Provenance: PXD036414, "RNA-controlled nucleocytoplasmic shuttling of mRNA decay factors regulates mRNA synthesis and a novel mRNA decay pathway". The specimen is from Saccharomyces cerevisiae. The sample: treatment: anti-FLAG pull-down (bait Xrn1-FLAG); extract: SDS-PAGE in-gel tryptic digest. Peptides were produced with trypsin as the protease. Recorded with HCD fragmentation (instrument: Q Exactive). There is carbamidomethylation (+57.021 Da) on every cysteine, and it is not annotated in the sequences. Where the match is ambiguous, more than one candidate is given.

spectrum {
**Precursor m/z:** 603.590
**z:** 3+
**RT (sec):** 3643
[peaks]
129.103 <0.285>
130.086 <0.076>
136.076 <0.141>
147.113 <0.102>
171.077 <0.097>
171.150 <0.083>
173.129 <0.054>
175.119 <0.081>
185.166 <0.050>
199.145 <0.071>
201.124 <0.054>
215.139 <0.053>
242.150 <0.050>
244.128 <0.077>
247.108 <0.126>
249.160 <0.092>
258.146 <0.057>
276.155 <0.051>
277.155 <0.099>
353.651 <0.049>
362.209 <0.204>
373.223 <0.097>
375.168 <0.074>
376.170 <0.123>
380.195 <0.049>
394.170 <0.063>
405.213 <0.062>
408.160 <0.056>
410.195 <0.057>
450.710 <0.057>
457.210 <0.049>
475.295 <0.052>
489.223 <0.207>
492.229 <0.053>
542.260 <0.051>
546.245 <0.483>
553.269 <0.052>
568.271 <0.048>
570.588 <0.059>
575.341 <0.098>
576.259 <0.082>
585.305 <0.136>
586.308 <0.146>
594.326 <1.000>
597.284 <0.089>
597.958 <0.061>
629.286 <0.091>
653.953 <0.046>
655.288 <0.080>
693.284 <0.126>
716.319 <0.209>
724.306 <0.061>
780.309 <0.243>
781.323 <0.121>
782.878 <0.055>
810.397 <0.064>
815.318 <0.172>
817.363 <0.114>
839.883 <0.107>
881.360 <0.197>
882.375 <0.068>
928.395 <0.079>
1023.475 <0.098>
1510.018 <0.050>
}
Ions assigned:
175.119  y1
489.223  y4
546.245  y5
693.284  y6
780.309  y7
881.360  y8
380.195  b3
655.288  b5
815.318  b6
408.160  b6 2+
928.395  b7
629.286  y6-CH4SO
716.319  y7-CH4SO
817.363  y8-CH4SO
215.139  a2
375.168  int CLT
Ranked matches:
  ELHQM[+15.9949]CLTSM[+15.9949]GPCGR, 99%
Modified residues: oxidation on M5 and oxidation on M10
Theoretical neutral mass: 1807.7474 Da
Bond coverage: 9 of 14
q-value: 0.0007
From protein: T-complex protein 1 subunit theta (CCT8, P47079)
Species: Saccharomyces cerevisiae
Stretches of unproven order: E1-H3, Q4-M5, P12-G14